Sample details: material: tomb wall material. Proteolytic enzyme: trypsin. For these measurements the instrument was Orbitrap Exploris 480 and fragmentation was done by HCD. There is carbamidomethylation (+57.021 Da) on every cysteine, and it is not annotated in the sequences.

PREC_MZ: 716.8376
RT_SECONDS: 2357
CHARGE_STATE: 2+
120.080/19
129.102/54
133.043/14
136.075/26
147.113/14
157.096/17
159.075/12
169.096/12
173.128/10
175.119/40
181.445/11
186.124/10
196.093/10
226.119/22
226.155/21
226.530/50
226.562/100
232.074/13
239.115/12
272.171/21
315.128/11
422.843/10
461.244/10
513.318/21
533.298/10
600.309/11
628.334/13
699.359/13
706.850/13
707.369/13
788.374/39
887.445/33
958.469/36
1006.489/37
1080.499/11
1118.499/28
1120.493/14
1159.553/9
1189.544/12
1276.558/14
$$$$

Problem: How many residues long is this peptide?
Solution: It has 14 residues.

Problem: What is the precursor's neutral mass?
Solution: Result 1431.661 Da; calc: (m/z − 1.00728) × 2.

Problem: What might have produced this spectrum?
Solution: GVSACAVCDGALPR
Confidence in the match: 99%

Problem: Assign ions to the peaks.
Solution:
129.102 a2
175.119 y1
788.374 y7
958.469 y9
887.445 y8
1118.499 y10
226.119 b3-H2O
513.318 y5
272.171 y2
157.096 b2
133.043 imm C(cam)
1276.558 y12
232.074 int AC
628.334 y6
159.075 int SA
1189.544 y11

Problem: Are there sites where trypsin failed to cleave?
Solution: None present.

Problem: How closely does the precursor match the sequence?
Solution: Computed m/z 716.8372, giving +0.5 ppm error.